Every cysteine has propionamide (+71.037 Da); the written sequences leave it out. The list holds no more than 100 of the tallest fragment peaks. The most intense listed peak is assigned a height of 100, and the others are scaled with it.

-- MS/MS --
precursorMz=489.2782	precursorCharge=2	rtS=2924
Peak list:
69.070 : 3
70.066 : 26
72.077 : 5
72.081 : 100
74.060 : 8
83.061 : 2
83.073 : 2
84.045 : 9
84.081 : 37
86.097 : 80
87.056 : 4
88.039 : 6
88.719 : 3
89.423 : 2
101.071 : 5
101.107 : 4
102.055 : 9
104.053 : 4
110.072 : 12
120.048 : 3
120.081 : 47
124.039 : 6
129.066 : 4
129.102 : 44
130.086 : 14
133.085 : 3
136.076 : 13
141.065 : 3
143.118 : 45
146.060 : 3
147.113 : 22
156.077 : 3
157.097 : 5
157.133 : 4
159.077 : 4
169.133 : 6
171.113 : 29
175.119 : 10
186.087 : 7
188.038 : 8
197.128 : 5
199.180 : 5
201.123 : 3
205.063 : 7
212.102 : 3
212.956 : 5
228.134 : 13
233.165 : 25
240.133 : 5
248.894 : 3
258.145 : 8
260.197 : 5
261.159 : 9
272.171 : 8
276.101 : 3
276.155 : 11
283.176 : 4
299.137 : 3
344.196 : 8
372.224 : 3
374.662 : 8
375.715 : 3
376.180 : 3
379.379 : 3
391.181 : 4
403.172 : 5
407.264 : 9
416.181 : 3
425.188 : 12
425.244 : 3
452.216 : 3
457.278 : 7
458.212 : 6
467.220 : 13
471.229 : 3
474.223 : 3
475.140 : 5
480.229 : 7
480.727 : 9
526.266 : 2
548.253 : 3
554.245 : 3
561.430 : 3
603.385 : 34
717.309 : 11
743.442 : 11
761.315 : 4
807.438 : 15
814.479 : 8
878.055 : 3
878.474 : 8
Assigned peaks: y_1 +K (147.113) | y_2 +L (260.197) | y_3 +F (407.264) | y_5 +PV (603.385) | y_6^2 +M[+15.9949] (375.715) | y_7 +G (807.438) | y_8 +A (878.474) | b_2 +VA (171.113) | b_3 +G (228.134) | y_1-18 (129.102) | y_1-17 (130.086) | y_7-64 (743.442) | y_8-64 (814.479) | a_2 (143.118) | p-64^2 (457.278) | internal AG-28 (101.071) | internal AG (129.066) | internal PV-28 (169.133) | internal PV (197.128) | internal GM[+15.9949] (205.063) | internal FL-28 (233.165) | internal FL (261.159) | internal AGM[+15.9949] (276.101) | internal PVF (344.196) | immonium P (70.066) | immonium V (72.081) | immonium K-17 (84.081) | immonium L/I (86.097) | immonium K (101.107) | immonium M (104.053) | immonium F (120.081)
Peptide candidates:
#1 VAGM[+15.9949]PVFLK [99%]
Modified residues: oxidation on M4 | Theoretical neutral mass: 976.5416 Da | Cleavages seen: 7 of 8 | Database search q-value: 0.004 | Source protein: L-serine deaminase (SDSL, A5PKH5) | Protein positions: 29-37 | Organism: Bos taurus | Termini: one end was not made by the enzyme | Order not shown by the fragments: P5-V6

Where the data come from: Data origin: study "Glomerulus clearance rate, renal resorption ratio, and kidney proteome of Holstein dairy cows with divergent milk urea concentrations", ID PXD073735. Sample source (organism): Bos taurus. Recorded for this sample: strain: German Holstein; material: kidney cortex and medulla; medium: total mixed ration, 15% crude protein. The proteins had been digested by trypsin. The instrument in this experiment was Q Exactive HF.